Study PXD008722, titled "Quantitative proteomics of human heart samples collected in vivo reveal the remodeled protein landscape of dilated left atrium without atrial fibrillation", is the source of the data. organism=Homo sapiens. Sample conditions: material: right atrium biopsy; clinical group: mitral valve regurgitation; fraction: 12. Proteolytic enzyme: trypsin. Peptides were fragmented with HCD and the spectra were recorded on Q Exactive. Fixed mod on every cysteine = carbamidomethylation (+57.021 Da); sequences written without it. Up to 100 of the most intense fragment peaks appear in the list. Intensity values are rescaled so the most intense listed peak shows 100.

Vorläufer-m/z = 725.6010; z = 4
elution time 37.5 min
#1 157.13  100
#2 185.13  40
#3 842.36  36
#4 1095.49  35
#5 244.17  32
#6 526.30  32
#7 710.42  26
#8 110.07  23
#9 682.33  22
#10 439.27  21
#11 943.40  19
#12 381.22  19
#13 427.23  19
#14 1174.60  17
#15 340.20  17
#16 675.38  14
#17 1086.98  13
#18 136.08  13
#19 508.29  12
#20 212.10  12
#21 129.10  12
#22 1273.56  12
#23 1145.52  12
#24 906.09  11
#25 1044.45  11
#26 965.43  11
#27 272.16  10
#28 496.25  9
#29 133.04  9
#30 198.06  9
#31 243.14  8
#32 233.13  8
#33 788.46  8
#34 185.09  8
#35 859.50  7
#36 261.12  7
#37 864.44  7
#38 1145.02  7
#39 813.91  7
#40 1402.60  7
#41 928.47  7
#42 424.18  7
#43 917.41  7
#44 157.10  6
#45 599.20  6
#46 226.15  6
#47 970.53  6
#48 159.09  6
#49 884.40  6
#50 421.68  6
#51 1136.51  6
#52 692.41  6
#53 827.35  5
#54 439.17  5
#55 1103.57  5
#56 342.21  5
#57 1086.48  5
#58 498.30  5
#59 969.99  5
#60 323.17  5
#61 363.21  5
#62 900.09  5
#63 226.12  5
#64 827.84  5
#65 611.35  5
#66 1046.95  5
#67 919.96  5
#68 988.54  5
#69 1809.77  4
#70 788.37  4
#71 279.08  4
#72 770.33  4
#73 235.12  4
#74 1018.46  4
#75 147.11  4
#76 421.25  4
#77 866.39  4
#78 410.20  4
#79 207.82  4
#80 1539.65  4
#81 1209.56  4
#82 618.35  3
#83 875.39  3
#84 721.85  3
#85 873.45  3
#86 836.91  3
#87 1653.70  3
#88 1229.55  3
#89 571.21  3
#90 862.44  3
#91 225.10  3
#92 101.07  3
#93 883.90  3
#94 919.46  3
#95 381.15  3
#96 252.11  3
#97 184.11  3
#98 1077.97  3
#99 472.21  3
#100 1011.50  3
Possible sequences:
  AISPNKVPYYINHETQTTCWDHPK | 0.99
Modifications: only the fixed ones | Chemical formula: C130H191N35O39S | Precursor error: -0.4 ppm | Share of listed intensity explained: 78% | Bonds covered: 20 of 23 | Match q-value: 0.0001 | Species: Homo sapiens | Neutral mass: 2898.375 Da | Residues the ladder does not order: A1-I2, P4-K6
Ion assignments:
147.11 y1
244.17 y2
381.22 y3
496.25 y4
682.33 y5
842.36 y6
421.68 y6²⁺
943.40 y7
472.21 y7²⁺
1044.45 y8
1273.56 y10
1402.60 y11
1539.65 y12
770.33 y12²⁺
1653.70 y13
827.35 y13²⁺
883.90 y14²⁺
965.43 y15²⁺
1046.95 y16²⁺
1095.49 y17²⁺
1145.02 y18²⁺
185.13 b2
272.16 b3
611.35 b6
710.42 b7
970.53 b9
813.91 b14²⁺
864.44 b15²⁺
928.47 b16²⁺
129.10 y1-H2O
226.15 y2-H2O
363.21 y3-H2O
875.39 y14-NH3²⁺
1086.48 y17-H2O²⁺
1086.98 y17-NH3²⁺
1136.51 y18-NH3²⁺
692.41 b7-H2O
919.46 b16-H2O²⁺
919.96 b16-NH3²⁺
969.99 b17-H2O²⁺
157.13 a2
157.10 internal-SP-CO
184.11 internal-PN-CO
185.09 internal-SP
212.10 internal-PN
233.13 internal-PY-CO
235.12 internal-HP
243.14 internal-NK
252.11 internal-NH
261.12 internal-PY
340.20 internal-PNK
342.21 internal-NKV
381.15 internal-NHE
424.18 internal-PYY
427.23 internal-SPNK
439.17 internal-WDH
439.27 internal-PNKV
599.20 internal-CWDH
788.37 internal-PYYINH
101.07 imm. Q
110.07 imm. H
133.04 imm. C(cam)
136.08 imm. Y
159.09 imm. W
884.40 y14²⁺+i
1145.52 y18²⁺+i